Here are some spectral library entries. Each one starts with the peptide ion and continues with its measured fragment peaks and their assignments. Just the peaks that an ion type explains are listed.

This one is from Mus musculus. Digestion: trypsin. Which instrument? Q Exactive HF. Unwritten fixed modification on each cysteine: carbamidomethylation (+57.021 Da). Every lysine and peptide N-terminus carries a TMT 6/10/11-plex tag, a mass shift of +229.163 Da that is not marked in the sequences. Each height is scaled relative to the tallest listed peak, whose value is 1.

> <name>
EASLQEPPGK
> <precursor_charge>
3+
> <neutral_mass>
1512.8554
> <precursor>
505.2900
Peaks
101.0716 (I=0.122) (Q immonium);
102.0556 (I=0.111) (E immonium);
155.0814 (I=0.017) (internal PG);
209.0919 (I=0.014) (internal EP-H2O);
227.1022 (I=0.013) (internal EP);
230.1133 (I=0.012) (internal QE-CO);
230.1705 (I=0.548) (cleaved tag);
240.0977 (I=0.044) (internal QE-H2O);
258.1082 (I=0.013) (internal QE);
265.6789 (I=0.461) (y3(2+));
314.2053 (I=0.225) (y4(2+));
331.2189 (I=0.090) (a1);
359.2131 (I=0.242) (b1);
376.2760 (I=0.356) (y1);
402.2558 (I=0.084) (a2);
430.2504 (I=0.335) (b2);
433.2977 (I=0.573) (y2);
489.2878 (I=0.166) (a3);
499.2723 (I=0.260) (b3-H2O);
517.2829 (I=0.914) (b3);
530.3508 (I=1.000) (y3);
602.3713 (I=0.173) (a4);
612.3557 (I=0.109) (b4-H2O);
627.4041 (I=0.306) (y4);
630.3671 (I=0.374) (b4);
730.4307 (I=0.112) (a5);
738.4333 (I=0.033) (y5-H2O);
758.4262 (I=0.242) (b5);
859.4715 (I=0.039) (a6);
887.4675 (I=0.068) (b6)
Confidence: 0.90